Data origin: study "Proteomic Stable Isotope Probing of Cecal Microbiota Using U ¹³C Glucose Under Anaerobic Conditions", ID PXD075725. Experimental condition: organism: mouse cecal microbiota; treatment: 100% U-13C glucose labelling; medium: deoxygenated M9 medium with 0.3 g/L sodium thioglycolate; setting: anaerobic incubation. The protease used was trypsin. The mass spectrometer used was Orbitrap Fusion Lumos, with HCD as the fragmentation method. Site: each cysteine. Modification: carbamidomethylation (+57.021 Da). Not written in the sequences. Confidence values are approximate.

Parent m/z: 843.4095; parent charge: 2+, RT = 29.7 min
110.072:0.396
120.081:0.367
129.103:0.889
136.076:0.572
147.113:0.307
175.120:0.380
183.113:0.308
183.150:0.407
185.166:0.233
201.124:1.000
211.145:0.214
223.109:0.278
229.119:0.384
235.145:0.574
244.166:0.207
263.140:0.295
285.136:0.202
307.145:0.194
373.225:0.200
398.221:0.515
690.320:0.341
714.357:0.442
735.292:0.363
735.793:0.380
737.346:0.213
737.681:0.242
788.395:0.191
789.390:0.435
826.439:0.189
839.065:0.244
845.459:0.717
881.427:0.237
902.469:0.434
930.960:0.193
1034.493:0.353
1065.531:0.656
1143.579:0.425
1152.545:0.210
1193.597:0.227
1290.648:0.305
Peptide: YVTEQYIVNSQGER 99%
Elemental formula: C73H112N20O26 | Calculated monoisotopic mass: 1684.8057 Da | Precursor error: -0.7 ppm | Explained intensity: 27% | Precursor neutral mass: 1684.804 Da
Fragment annotation:
110.072:0.396 "n/a"
120.081:0.367 "n/a"
129.103:0.889 "n/a"
136.076:0.572 "Imm-Y"
147.113:0.307 "n/a"
175.120:0.380 "y1+"
183.113:0.308 "n/a"
183.150:0.407 "n/a"
185.166:0.233 "n/a"
201.124:1.000 "n/a"
211.145:0.214 "n/a"
223.109:0.278 "n/a"
229.119:0.384 "n/a"
235.145:0.574 "a2+"
244.166:0.207 "n/a"
263.140:0.295 "b2+"
285.136:0.202 "n/a"
307.145:0.194 "n/a"
373.225:0.200 "n/a"
398.221:0.515 "n/a"
690.320:0.341 "y6+"
714.357:0.442 "n/a"
735.292:0.363 "n/a"
735.793:0.380 "n/a"
737.346:0.213 "n/a"
737.681:0.242 "n/a"
788.395:0.191 "n/a"
789.390:0.435 "y7+"
826.439:0.189 "n/a"
839.065:0.244 "n/a"
845.459:0.717 "n/a"
881.427:0.237 "n/a"
902.469:0.434 "y8+"
930.960:0.193 "n/a"
1034.493:0.353 "n/a"
1065.531:0.656 "y9+"
1143.579:0.425 "n/a"
1152.545:0.210 "n/a"
1193.597:0.227 "y10+"
1290.648:0.305 "n/a"